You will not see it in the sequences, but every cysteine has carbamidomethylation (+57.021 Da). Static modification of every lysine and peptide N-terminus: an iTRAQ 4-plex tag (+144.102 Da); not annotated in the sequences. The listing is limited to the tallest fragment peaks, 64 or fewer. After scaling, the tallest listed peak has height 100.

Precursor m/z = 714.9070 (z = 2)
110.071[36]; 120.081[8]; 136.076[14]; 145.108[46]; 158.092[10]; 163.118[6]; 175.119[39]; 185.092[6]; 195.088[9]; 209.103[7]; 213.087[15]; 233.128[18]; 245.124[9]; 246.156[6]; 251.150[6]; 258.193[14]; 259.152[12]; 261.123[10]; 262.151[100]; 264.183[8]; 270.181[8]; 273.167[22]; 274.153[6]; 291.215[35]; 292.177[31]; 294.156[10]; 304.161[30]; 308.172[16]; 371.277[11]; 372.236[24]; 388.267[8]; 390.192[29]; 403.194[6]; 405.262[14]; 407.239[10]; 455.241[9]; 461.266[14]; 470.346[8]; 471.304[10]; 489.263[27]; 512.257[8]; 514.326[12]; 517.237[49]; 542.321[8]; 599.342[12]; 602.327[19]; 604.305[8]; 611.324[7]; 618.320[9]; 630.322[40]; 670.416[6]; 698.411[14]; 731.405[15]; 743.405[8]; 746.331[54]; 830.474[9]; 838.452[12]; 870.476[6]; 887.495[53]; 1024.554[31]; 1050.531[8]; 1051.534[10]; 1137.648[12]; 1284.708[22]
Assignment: FLHGVIVAADSR - almost certain
PTMs: only the fixed ones; Calculated monoisotopic mass: 1427.8007 Da; Mass error: -0.9 ppm; Matched intensity: 47%; Cleavages seen: 8 of 11; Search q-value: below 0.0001; Protein: Proteasome subunit beta type-5 (Psmb5, O55234); Position in protein: 67-78; Species: Mus musculus; Residues the ladder does not order: V7-D10
Fragment matches: 262.151 y2; 887.495 y9; 145.108 whole tag; 175.119 y1; 110.071 H immonium; 292.177 b1; 1024.554 y10; 308.172 internal LHG; 731.405 y7; 698.411 b5; 405.262 b2; 514.326 a3; 1137.648 y11; 599.342 b4; 294.156 internal HGV; 407.239 internal LHGV; 158.092 y1-NH3; 245.124 y2-NH3; 618.320 y6; 830.474 y8; 270.181 internal GVI; 264.183 a1; 120.081 F immonium; 542.321 b3; 670.416 a5; 870.476 y9-NH3

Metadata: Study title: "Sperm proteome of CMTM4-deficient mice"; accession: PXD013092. Sample from Mus musculus. Recorded for this sample: material: sperm; itraq mix: Cmtm4 knockout and wild type. The digest was prepared with trypsin. Recorded on Q Exactive.